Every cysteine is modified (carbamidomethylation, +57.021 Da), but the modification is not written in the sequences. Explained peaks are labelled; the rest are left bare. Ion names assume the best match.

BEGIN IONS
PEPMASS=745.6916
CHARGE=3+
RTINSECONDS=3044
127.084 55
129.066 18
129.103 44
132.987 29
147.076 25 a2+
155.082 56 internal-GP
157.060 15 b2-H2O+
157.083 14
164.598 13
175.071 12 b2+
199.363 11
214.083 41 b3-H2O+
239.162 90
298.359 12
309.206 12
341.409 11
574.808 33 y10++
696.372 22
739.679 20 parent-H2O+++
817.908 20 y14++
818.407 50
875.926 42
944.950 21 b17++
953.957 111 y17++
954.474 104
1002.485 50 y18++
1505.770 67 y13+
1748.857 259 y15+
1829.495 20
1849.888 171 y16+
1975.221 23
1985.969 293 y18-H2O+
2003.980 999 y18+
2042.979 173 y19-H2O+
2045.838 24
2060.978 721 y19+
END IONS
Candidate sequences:
#1 SSGPGTNEDLEQRQFNKLGSA (90%)
Formula: C92H147N29O36
Calculated mass: 2234.0564 Da
Precursor error: -1.5 ppm
Explained intensity: 84%
Bond coverage: 9 of 20
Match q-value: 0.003
Species: Mus musculus
Precursor neutral mass: 2234.053 Da
Residues the ladder does not order: D9-E11, Q12-K17, L18-A21

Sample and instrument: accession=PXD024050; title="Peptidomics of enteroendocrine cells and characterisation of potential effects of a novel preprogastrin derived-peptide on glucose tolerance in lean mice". The sample derives from Mus musculus. The peptides were analyzed without enzymatic digestion. Tandem mass spectra were obtained on Q Exactive.